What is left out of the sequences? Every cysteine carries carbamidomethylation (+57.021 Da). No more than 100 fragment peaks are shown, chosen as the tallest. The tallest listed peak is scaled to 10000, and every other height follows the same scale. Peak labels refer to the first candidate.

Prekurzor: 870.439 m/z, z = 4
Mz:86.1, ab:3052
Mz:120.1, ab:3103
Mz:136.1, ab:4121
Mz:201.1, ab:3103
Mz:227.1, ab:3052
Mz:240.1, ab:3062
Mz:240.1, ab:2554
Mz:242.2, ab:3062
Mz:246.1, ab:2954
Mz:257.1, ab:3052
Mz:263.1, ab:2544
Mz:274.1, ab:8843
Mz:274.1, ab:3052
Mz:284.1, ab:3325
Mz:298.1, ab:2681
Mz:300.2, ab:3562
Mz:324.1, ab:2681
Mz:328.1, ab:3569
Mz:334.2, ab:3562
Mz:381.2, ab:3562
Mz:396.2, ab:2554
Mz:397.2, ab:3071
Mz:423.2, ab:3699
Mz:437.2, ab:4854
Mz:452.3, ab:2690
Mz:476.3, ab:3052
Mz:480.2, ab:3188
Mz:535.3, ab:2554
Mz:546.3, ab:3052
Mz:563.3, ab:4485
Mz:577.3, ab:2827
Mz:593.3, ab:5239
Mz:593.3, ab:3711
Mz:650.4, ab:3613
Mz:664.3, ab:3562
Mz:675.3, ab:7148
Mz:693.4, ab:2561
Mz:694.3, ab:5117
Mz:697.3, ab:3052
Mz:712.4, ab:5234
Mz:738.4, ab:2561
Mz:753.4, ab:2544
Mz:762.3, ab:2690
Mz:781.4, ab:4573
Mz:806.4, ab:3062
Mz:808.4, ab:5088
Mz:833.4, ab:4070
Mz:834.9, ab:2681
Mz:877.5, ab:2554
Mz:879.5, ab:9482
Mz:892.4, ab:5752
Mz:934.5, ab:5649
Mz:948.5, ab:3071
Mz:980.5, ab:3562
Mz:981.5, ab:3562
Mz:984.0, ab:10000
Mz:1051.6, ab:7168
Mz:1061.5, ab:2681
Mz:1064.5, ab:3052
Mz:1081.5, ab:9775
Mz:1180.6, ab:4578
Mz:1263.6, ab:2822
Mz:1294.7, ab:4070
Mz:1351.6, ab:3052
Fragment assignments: 86.1: L/I immonium, 120.1: F immonium, 240.1: a3, 480.2: b5-H2O, 546.3: y4, 675.3: y5, 694.3: b7-H2O, 697.3: y12²⁺, 712.4: b7, 833.4: y7, 934.5: y8, 1081.5: y9, 1180.6: y10, 1294.7: y11
Suggested sequence: LGPDDTLPGPELSAEPDGPLNVNVFTSAEELER (90%)
Elemental formula: C151H236N38O56; Matched intensity: 25%; Protein match: Protein eva-1 homolog B (EVA1B, Q9NVM1); Precursor neutral mass: 3477.727 Da; Order not fixed by the main ion series: L1-L7, P8-N21, S27-A28, E30-R33

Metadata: The specimen is from Homo sapiens. Conditions of this sample: strain: TIG-120; material: dermal fibroblast cells. The proteins had been digested by trypsin. MS instrument: TripleTOF 5600. The fragment scans are low resolution (about ±0.5 m/z).